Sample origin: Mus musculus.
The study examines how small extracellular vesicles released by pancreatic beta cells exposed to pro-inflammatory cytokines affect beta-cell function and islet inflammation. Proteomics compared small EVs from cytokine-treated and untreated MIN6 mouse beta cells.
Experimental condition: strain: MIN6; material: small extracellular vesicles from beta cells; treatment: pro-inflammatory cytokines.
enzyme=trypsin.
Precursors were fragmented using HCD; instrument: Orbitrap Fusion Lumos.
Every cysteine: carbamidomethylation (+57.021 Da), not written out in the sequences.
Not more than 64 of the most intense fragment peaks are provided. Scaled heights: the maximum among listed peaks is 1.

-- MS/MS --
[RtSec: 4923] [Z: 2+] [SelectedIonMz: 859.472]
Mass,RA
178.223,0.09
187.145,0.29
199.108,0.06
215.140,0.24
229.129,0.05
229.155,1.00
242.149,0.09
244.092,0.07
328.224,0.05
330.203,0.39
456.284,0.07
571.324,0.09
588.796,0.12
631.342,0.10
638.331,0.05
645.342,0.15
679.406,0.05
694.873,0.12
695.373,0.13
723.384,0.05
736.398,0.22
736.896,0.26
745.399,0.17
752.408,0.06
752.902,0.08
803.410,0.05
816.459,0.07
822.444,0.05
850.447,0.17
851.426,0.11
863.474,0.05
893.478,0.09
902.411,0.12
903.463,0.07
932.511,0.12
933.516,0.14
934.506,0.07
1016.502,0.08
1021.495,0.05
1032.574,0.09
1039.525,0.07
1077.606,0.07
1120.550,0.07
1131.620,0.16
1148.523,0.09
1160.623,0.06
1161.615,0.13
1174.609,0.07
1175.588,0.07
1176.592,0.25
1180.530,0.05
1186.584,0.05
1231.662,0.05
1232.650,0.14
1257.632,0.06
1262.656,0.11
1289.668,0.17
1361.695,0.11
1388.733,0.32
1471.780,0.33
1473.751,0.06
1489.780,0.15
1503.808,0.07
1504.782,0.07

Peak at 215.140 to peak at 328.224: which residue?
The spacing comes out at 113.084. That corresponds to leucine or isoleucine (L/I), residue mass 113.084.

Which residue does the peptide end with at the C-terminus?
It is leucine or isoleucine (L/I).

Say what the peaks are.
229.155 = y(2), 330.203 = y(3), 679.406 = y(6), 1131.620 = y(10), 1262.656 = y(11), 1503.808 = y(13), 752.408 = y(13)²⁺, 215.140 = b(2), 328.224 = b(3), 456.284 = b(4), 1039.525 = b(9), 1176.592 = b(10), 588.796 = b(10)²⁺, 1289.668 = b(11), 645.342 = b(11)²⁺, 1388.733 = b(12), 694.873 = b(12)²⁺, 1489.780 = b(13), 745.399 = b(13)²⁺, 1471.780 = b(13)-H2O, 736.398 = b(13)-H2O²⁺, 736.896 = b(13)-NH3²⁺, 187.145 = a(2), 199.108 = internal TP, 242.149 = internal LQ, 695.373 = b(12)²⁺ M+1

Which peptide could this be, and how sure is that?
TILQMSLDHHIVTPL (confidence 99%)

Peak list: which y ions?
y2, y3, y6, y10, y11 and y13.

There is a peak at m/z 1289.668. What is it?
m/z 1289.668 represents b(11), namely the first 11 residues (TILQMSLDHHI), charge 1+.